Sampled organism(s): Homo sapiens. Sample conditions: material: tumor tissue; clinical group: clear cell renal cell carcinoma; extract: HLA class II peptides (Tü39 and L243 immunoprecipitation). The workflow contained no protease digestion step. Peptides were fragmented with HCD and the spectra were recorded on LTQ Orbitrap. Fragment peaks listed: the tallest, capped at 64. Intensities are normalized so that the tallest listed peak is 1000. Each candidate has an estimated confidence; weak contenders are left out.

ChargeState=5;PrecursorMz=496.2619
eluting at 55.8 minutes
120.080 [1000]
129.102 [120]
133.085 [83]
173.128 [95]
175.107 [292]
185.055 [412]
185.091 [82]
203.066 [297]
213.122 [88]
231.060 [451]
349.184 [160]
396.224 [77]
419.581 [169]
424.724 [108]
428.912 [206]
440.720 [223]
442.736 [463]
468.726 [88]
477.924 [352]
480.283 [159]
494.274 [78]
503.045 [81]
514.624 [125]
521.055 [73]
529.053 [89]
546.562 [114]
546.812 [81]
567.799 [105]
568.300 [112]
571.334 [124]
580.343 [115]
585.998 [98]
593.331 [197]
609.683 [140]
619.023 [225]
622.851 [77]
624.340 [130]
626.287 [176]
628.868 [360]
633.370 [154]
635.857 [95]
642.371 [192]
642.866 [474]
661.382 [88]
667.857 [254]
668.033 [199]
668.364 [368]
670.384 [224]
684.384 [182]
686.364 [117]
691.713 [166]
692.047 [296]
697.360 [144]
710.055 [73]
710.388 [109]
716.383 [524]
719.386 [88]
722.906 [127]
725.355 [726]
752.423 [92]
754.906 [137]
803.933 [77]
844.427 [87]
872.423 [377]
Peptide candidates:
#1 DDAPRAVFPSIVGRPRHQGVM(ox)VG, 0.90
Modified residues: oxidation on M21 | Molecular formula: C107H173N35O31S | Calculated mass: 2476.2757 Da | Intensity explained: 32% | Bonds covered: 8 of 22 | Neutral mass: 2476.273 Da
Matched peaks:
- 120.080: immonium F
- 175.107: y2
- 203.066: a2
- 231.060: b2
- 571.334: internal-PRAVF
- 626.287: b6
- 686.364: b19^3
- 697.360: a7
- 719.386: b20^3
- 722.906: y14-64^2
- 725.355: b7
- 754.906: y14^2
- 844.427: a8
- 872.423: b8